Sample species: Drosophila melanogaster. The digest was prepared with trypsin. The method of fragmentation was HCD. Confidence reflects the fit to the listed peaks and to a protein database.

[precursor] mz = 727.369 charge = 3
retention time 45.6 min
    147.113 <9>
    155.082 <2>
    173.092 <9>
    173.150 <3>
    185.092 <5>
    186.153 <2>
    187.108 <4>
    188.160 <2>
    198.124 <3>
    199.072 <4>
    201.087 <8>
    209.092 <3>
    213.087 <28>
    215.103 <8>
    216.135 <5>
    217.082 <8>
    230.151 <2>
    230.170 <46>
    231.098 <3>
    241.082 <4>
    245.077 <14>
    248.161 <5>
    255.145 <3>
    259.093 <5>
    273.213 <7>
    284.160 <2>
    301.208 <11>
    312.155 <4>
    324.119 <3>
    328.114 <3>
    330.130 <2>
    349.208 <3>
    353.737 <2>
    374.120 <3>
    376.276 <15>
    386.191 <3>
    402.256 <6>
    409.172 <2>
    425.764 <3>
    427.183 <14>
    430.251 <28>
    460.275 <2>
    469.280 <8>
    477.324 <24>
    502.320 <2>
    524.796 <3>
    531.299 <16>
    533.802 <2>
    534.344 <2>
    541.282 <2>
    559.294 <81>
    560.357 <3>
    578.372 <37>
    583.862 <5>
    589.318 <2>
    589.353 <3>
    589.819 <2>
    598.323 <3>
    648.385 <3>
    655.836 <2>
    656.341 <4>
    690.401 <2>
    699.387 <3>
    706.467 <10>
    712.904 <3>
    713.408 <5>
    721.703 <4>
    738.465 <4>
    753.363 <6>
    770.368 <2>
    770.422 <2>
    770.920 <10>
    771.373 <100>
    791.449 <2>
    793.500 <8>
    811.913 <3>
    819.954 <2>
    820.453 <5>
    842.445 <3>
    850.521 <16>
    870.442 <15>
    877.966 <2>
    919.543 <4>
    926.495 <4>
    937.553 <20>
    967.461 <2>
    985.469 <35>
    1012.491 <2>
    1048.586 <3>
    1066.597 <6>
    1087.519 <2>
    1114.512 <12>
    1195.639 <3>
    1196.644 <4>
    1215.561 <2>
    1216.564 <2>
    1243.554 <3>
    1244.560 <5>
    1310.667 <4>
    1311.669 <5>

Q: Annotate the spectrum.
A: 173.092 a2, 201.087 b2, 230.170 tag ion, 330.130 b3, 376.276 y1, 409.172 b4-18, 427.183 b4, 477.324 y2, 560.357 y3-18, 578.372 y3, 583.862 y7(2+), 648.385 y8(2+), 712.904 y9(2+), 713.408 y9(2+) 13C, 721.703 parent-17(3+), 770.422 y10(2+), 819.954 y11(2+)

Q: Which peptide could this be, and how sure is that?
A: AEEPDVDEESGSK[+229.1629]TTK[+229.1629]
Confidence: 99%

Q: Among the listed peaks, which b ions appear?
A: b2, b3 and b4.